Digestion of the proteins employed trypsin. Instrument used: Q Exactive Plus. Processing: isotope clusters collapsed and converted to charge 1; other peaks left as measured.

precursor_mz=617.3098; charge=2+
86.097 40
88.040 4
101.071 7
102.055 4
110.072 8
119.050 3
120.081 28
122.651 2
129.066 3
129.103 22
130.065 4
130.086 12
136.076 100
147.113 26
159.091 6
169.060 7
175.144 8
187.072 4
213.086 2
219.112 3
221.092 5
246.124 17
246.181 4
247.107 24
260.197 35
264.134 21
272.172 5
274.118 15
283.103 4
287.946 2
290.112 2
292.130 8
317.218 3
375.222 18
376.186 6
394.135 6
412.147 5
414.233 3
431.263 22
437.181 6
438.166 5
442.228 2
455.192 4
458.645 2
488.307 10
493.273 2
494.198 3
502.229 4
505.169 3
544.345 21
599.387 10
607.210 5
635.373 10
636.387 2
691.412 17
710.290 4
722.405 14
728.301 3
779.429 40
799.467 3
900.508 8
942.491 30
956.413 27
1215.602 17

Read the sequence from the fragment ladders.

Taking the precursor at m/z 617.3098 with its charge of 2+, we get a neutral mass of 1232.605 Da.

From a start of water plus a proton (19.018), the y ions read from the C-terminal end:
y1 147.113: +128.095 = K
y2 260.197: +113.084 = L/I
y3 375.222: +115.025 = D
y4 488.307: +113.085 = L/I
y5 635.373: +147.066 = F
y6 722.405: +87.032 = S
y7 779.429: +57.024 = G
y8 942.491: +163.062 = Y
Gap from the last y ion to MH+: 291.12 = a gap that fits Q + Y (order open)

From a start of one proton (1.007), the b ions read from the N-terminal end:
b2 292.130: +291.123 = a gap that fits Q + Y (order open)
b3 455.192: +163.062 = Y

These steps get as far as {291.123}YGSFLDLK, leaving the gaps open. L is written for L/I.

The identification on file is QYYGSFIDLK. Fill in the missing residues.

QY weighs 291.122, for the gap of 291.123.
The peptide's calculated mass is 1232.608 Da.

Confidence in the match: 99%
Identified fragments:
86.097  immonium L/I
88.040  immonium D
101.071  a1
120.081  immonium F
129.103  y1-H2O
130.086  y1-NH3
136.076  immonium Y
147.113  y1
221.092  internal YG
260.197  y2
264.134  a2
274.118  b2-H2O
292.130  b2
375.222  y3
376.186  internal FID
437.181  b3-H2O
438.166  b3-NH3
455.192  b3
488.307  y4
494.198  b4-H2O
635.373  y5
722.405  y6
728.301  b6-H2O
779.429  y7
942.491  y8
956.413  b8-H2O